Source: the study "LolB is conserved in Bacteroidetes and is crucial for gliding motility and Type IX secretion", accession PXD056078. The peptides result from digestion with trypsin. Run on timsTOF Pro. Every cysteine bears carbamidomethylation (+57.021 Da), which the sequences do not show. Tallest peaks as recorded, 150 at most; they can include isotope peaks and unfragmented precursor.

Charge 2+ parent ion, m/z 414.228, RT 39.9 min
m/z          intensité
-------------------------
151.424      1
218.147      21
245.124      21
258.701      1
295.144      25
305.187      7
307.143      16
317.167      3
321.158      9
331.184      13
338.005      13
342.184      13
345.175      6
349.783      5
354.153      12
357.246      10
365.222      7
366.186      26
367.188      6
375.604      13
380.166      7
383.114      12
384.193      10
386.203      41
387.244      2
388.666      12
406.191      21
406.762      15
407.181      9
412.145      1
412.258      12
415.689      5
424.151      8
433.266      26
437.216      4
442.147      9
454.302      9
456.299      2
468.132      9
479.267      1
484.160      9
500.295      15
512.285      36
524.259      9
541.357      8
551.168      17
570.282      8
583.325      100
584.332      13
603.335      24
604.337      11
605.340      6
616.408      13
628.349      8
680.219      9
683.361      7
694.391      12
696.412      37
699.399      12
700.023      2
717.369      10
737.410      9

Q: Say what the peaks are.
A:
mz,ion
218.147,y2
365.222,y3
512.285,y4
583.325,y5
696.412,y6
437.216,int AFFA
479.267,int LAFF
584.332,y5 M+1

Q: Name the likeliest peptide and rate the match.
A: MLAFFAK
Assignment confidence: near certain, 99%

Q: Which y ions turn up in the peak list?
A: y2, y3, y4, y5 and y6.